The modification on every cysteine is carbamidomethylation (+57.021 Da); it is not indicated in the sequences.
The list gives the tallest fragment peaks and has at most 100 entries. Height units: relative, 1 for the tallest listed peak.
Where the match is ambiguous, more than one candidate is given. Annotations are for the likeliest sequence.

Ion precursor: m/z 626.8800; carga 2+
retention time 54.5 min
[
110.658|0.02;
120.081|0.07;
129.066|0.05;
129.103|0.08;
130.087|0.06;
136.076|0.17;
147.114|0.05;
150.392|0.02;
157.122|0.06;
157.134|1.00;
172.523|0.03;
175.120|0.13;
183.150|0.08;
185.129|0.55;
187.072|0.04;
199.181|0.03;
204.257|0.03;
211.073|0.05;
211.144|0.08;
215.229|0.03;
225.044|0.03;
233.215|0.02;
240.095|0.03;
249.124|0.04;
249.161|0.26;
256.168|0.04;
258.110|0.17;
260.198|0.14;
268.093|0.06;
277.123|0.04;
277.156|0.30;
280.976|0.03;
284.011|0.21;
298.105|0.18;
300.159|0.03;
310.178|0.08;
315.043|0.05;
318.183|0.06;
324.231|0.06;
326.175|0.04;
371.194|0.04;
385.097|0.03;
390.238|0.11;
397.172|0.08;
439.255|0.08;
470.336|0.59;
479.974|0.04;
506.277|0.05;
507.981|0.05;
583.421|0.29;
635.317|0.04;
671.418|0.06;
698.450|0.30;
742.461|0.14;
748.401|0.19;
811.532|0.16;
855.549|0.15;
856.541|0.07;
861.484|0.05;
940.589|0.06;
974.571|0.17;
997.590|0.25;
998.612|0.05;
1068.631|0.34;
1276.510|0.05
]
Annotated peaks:
129.066	int. AG
129.103	y1-H2O
130.087	y1-NH3
147.114	y1
157.134	a2
183.150	int. LP-CO
185.129	b2
187.072	int. GE
211.144	int. LP
256.168	b3
258.110	int. AGE
260.198	y2
300.159	int. GEL
324.231	int. LPI
326.175	int. DLP
371.194	int. IAGE
439.255	int. LDLP
470.336	y4
583.421	y5
698.450	y6
811.532	y7
997.590	y9
1068.631	y10
Ranking: {"AIAGELDLPILK": "firm, 99%"}
Molecular formula: C58H101N13O17 | Precursor mass error: +1.3 ppm | From protein: Nuclear valosin-containing protein-like (NVL, O15381) | Location: 317-328 | Measured neutral mass: 1251.745 Da

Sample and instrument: Sample organism: Homo sapiens. Spectra were acquired by HCD fragmentation.